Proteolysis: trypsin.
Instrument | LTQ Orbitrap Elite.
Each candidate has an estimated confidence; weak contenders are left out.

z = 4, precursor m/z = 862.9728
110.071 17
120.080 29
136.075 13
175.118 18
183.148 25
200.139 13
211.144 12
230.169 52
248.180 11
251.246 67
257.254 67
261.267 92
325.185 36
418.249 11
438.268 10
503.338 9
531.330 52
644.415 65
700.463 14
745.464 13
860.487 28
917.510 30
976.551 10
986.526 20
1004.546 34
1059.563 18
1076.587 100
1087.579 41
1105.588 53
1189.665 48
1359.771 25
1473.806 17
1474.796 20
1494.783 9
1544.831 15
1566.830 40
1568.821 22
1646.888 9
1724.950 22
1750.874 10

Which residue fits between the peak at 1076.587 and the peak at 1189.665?
Measured gap 113.078 versus residue mass 113.084: a match to leucine or isoleucine (L/I).

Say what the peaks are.
imm F 120.08, y1 175.12, internal-PI-CO 183.15, internal-PI 211.14, intact tag 230.17, internal-PIN 325.19, b2 418.25, internal-PINL 438.27, a3 503.34, b3 531.33, b4 644.42, y4 700.46, b5 745.46, b6 860.49, b7 917.51, a8 976.55, b8-H2O 986.53, b8 1004.55, y8-NH3 1059.56, y8 1076.59, b9-H2O 1087.58, b9 1105.59, y9 1189.67, y11 1359.77, y12 1473.81, y28^2 1566.83

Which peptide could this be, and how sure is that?
1) [+229.1629]-STLITDGSTPINLFNTANGLIGGMMPAK[+229.1629]R (99%)

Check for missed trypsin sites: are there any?
1, located after K28.

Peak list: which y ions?
y1, y4, y8, y9, y11, y12 and y28.

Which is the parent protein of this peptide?
Major vault protein (MGAL_10B032723, A0A8B6C603), residues 868 to 896; the same sequence is also encoded elsewhere (other genes: 1).